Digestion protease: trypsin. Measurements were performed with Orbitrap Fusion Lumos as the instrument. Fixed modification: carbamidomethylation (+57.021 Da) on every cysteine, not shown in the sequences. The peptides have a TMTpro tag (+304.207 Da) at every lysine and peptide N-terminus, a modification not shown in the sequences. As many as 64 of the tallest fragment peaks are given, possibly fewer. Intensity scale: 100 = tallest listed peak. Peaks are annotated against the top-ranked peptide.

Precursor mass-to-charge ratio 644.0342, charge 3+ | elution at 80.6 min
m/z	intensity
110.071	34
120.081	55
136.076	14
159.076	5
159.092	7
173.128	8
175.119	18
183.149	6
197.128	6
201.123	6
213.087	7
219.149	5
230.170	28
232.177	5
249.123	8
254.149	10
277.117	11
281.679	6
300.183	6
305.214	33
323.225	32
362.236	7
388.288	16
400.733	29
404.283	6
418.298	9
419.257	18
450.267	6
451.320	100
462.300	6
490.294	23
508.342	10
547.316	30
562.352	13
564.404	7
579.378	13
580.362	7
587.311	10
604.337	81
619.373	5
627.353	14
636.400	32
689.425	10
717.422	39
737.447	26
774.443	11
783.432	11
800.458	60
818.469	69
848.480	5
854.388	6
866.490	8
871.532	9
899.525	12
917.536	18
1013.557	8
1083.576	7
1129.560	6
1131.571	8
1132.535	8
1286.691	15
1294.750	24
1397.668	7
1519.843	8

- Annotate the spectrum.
  120.081 → immonium F
159.076 → int TG
173.128 → int TV-CO
201.123 → int TV
249.123 → int FE-CO
277.117 → int FE
281.679 → y(2)-NH3^2+
305.214 → whole tag
419.257 → b(1)
451.320 → y(1)
547.316 → b(2)
562.352 → y(2)-NH3
579.378 → y(2)
587.311 → b(3)-NH3
604.337 → b(3)
619.373 → y(3)-NH3
636.400 → y(3)
689.425 → a(4)
717.422 → b(4)
737.447 → y(4)
800.458 → b(5)-H2O
818.469 → b(5)
848.480 → y(5)-H2O
866.490 → y(5)
899.525 → b(6)-H2O
917.536 → b(6)
1013.557 → y(6)

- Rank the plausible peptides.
  NQGLTVFETGQK
How sure: 0.99
Other possibilities: -

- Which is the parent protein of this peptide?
  Pre-mRNA-processing factor 17 (Cdc40, Q9DC48), residues 162 to 173.

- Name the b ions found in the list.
  b1, b2, b3, b4, b5 and b6.

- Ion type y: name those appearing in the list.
  y1, y2, y3, y4, y5 and y6.

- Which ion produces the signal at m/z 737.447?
  m/z 737.447 corresponds to y(4), i.e. the last 4 residues (TGQK), charge 1+.